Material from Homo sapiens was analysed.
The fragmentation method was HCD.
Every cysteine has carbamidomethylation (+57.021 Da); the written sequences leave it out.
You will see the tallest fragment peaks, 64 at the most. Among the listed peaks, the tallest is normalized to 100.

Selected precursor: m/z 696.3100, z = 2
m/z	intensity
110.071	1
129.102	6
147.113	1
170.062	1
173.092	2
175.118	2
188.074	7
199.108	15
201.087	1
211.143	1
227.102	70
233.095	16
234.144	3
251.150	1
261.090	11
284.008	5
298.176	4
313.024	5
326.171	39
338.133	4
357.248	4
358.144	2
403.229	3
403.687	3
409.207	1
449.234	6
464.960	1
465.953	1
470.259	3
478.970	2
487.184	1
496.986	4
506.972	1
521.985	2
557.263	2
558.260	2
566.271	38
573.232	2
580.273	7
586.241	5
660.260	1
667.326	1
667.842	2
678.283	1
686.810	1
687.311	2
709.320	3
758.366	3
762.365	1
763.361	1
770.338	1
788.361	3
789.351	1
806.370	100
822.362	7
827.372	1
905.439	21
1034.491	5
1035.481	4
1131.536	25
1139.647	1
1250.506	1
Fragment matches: {"y1-H2O": 129.102, "y1": 147.113, "internal EP-CO": 199.108, "internal EP": 227.102, "a2": 233.095, "y2": 234.144, "b2": 261.090, "internal PEV": 326.171, "b3": 358.144, "y7(2+)": 403.687, "y4": 449.234, "b4": 487.184, "y10-H2O(2+)": 557.263, "y10(2+)": 566.271, "internal PEMSQ": 573.232, "y5": 580.273, "internal PEMSQS": 660.260, "parent-H2O(2+)": 687.311, "y6": 709.320, "y7-H2O": 788.361, "y7-NH3": 789.351, "y7": 806.370, "y8": 905.439, "y9": 1034.491, "y10": 1131.536}
Assignment: MEPEVPEMSQSK [99%]
Modified residues: none | Molecular formula: C57H94N14O22S2 | Intensity explained: 81% | Backbone bonds with an ion: 9 of 11 | Protein match: Uncharacterized protein C1orf87 (C1orf87, Q8N0U7) | Position in protein: 409-420 | Organism: Homo sapiens